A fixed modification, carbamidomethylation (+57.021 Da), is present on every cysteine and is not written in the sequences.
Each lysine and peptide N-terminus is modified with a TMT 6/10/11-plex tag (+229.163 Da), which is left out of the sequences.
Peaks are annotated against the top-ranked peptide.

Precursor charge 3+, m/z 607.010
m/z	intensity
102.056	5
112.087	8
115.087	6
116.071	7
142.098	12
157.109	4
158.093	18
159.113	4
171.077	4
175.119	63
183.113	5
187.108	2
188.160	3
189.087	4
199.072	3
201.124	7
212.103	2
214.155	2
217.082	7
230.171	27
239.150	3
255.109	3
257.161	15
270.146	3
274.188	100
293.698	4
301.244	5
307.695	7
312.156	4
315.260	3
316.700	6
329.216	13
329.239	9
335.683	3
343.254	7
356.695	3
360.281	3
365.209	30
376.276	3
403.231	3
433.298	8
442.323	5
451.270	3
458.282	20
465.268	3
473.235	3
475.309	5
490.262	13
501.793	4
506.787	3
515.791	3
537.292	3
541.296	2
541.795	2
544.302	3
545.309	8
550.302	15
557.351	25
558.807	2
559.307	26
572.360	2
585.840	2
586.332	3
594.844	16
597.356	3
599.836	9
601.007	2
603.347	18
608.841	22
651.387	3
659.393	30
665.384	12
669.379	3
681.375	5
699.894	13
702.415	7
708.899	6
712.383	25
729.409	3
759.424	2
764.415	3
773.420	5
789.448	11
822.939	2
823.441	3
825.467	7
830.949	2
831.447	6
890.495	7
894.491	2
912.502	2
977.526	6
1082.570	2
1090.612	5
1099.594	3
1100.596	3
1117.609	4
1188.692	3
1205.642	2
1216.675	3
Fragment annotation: y1 (175.119), y2 (274.188), y3 (403.231), y4 (490.262), y5 (603.347), y6 (702.415), y7 (789.448), y8 (890.495), y9 (977.526), y10 (1090.612), y11 (1205.642), y12++ (681.375), b1 (343.254), b2 (458.282), b3++ (307.695), b4 (729.409), b4++ (365.209), b6++ (465.268), b7++ (515.791), b8 (1117.609), b8++ (559.307), b9 (1216.675), b9++ (608.841), b10++ (665.384), b11++ (708.899), b12++ (773.420), y1-H2O (157.109), y1-NH3 (158.093), y2-NH3 (257.161), y4-NH3 (473.235), y10-NH3++ (537.292), b3-NH3 (597.356), b4-NH3 (712.383), b4-NH3++ (356.695), b5-NH3 (825.467), b6-NH3 (912.502), b7-H2O++ (506.787), b8-H2O (1099.594), b8-H2O++ (550.302), b9-H2O++ (599.836), b11-H2O++ (699.894), b12-H2O++ (764.415), a1 (315.260), parent-H2O+++ (601.007), int SV-CO (159.113), int ST-H2O (171.077), int LS-H2O (183.113), int SV (187.108), int ST (189.087), int SE-H2O (199.072), int LS (201.124), int SE (217.082), imm(E) (102.056), imm(R-NH3) (112.087), cleaved tag (230.171), b8-H2O M+1 (1100.596)
Suggested sequence: LDRDLSTSVLSEVR - 99%
Modifications: only the fixed ones
Matched intensity: 71%
Cleavages seen: 13 of 13
Measured neutral mass: 1818.008 Da

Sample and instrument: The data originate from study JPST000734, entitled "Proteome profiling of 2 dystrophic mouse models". Sample source (organism): Mus musculus. Experimental condition: strain: C57BL/6 background; material: tibialis anterior muscle; health: mixed: healthy and Duchenne muscular dystrophy models; time: 16 weeks of age; multiplexed genotypes: wild type, mdx, mdx52 (3 mice each); fraction: IEF fraction 43. Digestion: trypsin. Mass spectrometer Q Exactive, fragmentation HCD.